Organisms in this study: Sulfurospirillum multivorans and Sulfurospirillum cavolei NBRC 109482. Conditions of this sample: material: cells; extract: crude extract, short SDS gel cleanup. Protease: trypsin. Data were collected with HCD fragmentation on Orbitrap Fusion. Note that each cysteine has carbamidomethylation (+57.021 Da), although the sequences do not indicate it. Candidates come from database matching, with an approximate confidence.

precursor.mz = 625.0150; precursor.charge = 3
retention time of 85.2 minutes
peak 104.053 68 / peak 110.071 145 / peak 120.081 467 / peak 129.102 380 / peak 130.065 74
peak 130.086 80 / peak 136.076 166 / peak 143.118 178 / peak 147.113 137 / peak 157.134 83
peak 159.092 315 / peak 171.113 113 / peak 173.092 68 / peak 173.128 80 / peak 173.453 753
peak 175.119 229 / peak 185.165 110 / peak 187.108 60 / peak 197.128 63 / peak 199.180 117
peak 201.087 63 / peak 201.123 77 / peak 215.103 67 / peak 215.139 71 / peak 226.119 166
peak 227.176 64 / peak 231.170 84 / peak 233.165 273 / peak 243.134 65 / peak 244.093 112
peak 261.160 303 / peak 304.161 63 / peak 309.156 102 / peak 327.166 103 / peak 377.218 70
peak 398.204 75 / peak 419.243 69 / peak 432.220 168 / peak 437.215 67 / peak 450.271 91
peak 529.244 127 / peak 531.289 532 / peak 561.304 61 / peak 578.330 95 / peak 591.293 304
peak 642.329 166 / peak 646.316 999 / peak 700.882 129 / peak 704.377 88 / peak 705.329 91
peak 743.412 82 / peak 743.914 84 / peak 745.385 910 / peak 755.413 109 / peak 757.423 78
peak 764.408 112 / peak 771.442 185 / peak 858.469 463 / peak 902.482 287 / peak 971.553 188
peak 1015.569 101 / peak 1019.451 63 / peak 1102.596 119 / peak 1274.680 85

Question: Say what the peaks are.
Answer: 175.119 is y1 +R, 304.161 is y2 +E, 432.220 is y3 +Q, 531.289 is y4 +V, 646.316 is y5 +D, 745.385 is y6 +V, 858.469 is y7 +L, 971.553 is y8 +L, 1102.596 is y9 +M, 1274.680 is y11 +TA, 261.160 is b2 +LF, 771.442 is b7, 902.482 is b8 +M, 1015.569 is b9 +L, 233.165 is a2, 173.092 is internal TA, 187.108 is internal VD-28, 199.180 is internal LL-28, 215.103 is internal VD, 226.119 is internal PQ, 227.176 is internal LL, 309.156 is internal PQT-18, 327.166 is internal PQT, 398.204 is internal PQTA, 529.244 is internal PQTAM, 642.329 is internal PQTAML, 104.053 is M immonium, 120.081 is F immonium

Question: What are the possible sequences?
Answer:
1) LFLPQTAMLLVDVQER 0.99

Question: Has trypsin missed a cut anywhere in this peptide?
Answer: Count: 0.

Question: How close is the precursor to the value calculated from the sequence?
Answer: That is an error of +2.8 ppm, since the calculated m/z is 625.0132.

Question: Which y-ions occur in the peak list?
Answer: y1, y2, y3, y4, y5, y6, y7, y8, y9 and y11.

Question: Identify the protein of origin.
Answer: Isochorismatase family protein (SMUL_1050, A0AA86AKM1, Sulfurospirillum multivorans), residues 3 to 18.